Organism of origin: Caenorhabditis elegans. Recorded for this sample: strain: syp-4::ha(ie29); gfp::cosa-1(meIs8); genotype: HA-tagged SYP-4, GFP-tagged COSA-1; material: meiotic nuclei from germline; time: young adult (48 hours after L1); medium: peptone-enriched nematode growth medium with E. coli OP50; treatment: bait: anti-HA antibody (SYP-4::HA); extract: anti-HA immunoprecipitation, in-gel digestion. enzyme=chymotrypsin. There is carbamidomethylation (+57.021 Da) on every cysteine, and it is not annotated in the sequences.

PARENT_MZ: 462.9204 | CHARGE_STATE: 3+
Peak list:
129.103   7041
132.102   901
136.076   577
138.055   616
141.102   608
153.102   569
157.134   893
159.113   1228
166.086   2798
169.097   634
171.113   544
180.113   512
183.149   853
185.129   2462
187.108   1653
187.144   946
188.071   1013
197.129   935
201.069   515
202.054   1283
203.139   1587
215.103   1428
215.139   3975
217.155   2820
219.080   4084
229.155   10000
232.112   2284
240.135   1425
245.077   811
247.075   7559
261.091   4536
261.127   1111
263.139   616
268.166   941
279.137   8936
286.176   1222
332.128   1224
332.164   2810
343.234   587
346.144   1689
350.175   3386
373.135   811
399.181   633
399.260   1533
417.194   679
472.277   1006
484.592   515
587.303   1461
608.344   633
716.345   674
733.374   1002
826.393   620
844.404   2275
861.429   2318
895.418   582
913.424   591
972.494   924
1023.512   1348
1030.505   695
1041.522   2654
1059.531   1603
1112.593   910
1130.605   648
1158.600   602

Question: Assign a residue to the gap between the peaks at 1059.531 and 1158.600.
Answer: A difference of 99.069 is observed; it matches valine (V), residue mass 99.068.

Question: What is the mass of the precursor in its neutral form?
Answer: The m/z less the proton mass (1.00728), all multiplied by 3, is 1385.739 Da.

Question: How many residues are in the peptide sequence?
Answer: The peptide has 12 residues.

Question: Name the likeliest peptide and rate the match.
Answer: KTIEDEQKSVPL, confident, 99%

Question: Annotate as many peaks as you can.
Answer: y1 (132.102) | y2 (229.155) | b3 (343.234) | int(DEQ) (373.135) | b4 (472.277) | b5 (587.303) | b6 (716.345) | b7-H2O (826.393) | b7 (844.404) | b8 (972.494) | b9-H2O (1041.522) | b9 (1059.531) | a10 (1130.605) | b10 (1158.600)

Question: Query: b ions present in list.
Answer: b3, b4, b5, b6, b7, b8, b9 and b10.

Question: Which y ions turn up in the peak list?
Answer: y1 and y2.

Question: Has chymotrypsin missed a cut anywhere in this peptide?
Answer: None.